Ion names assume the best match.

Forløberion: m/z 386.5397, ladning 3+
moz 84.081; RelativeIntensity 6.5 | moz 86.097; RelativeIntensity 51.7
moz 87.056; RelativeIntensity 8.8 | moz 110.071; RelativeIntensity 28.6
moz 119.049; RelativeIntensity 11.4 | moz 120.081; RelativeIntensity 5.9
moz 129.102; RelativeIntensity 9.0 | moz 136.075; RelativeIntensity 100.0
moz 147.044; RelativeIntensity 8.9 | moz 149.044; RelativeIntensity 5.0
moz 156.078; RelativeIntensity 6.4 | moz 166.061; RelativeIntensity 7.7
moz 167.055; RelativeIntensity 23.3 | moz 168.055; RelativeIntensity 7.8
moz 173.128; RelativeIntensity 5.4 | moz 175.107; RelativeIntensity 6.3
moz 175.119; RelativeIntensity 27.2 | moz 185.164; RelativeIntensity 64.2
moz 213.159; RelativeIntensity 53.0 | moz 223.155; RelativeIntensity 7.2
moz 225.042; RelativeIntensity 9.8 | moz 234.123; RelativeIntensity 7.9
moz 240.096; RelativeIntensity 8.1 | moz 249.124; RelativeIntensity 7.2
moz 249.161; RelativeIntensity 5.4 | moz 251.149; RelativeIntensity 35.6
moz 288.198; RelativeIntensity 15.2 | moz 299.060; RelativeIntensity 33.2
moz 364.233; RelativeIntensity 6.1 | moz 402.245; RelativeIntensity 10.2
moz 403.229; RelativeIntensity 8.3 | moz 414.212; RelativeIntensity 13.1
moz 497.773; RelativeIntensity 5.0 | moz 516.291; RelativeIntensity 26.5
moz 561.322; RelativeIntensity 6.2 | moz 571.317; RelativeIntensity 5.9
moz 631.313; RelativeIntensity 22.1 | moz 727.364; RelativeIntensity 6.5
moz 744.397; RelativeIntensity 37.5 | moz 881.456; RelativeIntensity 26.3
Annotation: 175.119 is y1 +R; 402.245 is y3 +NL; 516.291 is y5 +GG; 631.313 is y6 +D; 744.397 is y7 +L; 881.456 is y8 +H; 497.773 is y9²⁺ +L; 414.212 is b3 +YLH; 727.364 is y7-NH3; 249.161 is a2; 223.155 is LH-CO internal; 251.149 is LH internal; 364.233 is LHL internal; 86.097 is imm(L/I); 87.056 is imm(N); 110.071 is imm(H); 136.075 is imm(Y)
Likeliest peptide: YLHLDGGNLR - 0.99
Modifications: none; Theoretical neutral mass: 1156.5989 Da; Mass error: -1.4 ppm; Share of listed intensity explained: 56%; Cleavages seen: 7 of 9; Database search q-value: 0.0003; Neutral mass: 1156.597 Da

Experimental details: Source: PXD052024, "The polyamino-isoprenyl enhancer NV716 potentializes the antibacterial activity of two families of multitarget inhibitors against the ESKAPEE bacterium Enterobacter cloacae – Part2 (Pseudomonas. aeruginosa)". The analysed material came from Pseudomonas aeruginosa BWHPSA046. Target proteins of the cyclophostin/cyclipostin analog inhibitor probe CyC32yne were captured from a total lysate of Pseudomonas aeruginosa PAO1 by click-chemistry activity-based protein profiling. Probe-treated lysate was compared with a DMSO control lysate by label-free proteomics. Sample conditions: strain: PAO1; material: total cell lysate; extract: streptavidin enrichment of desthiobiotin-clicked proteins. Enzyme: trypsin. Instrument for these spectra: Q Exactive Plus. These are deconvoluted peaks, so an ion of higher charge, the precursor included, can appear at its 1+ m/z.